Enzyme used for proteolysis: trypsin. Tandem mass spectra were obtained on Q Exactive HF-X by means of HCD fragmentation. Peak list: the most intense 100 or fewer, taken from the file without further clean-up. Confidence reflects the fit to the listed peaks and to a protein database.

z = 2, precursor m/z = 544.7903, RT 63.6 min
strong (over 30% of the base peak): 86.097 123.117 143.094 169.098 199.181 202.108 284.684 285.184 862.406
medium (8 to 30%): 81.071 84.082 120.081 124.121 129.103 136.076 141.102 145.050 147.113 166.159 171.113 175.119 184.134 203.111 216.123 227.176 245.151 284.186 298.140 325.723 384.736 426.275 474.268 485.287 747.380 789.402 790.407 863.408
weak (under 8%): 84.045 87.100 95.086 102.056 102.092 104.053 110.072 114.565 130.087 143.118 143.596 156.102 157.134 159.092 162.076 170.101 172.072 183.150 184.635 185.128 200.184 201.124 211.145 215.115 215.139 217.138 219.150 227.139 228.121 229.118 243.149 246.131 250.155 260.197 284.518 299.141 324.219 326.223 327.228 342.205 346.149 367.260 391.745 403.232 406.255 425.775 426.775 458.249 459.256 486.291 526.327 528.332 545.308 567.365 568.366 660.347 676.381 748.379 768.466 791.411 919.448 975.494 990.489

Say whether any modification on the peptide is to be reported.
No modifications to list.

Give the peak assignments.
y1+ at 175.12 | y3+ at 403.23 | y4+ at 474.27 | y5+ at 660.35 | y6+ at 747.38 | y7+ at 862.41 | y8+ at 975.49 | b2+ at 227.18 | b3+ at 342.21 | a2+ at 199.18 | imm. L/I at 86.10 | imm. W at 159.09 | imm. L/I 13C at 87.10 | a2+ 13C at 200.18 | y6+ 13C at 748.38 | y7+ 13C at 863.41

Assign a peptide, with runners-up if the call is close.
LLDSWAIDR, probability 99%

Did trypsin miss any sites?
No, none.

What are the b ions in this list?
b2 and b3.

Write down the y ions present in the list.
y1, y3, y4, y5, y6, y7 and y8.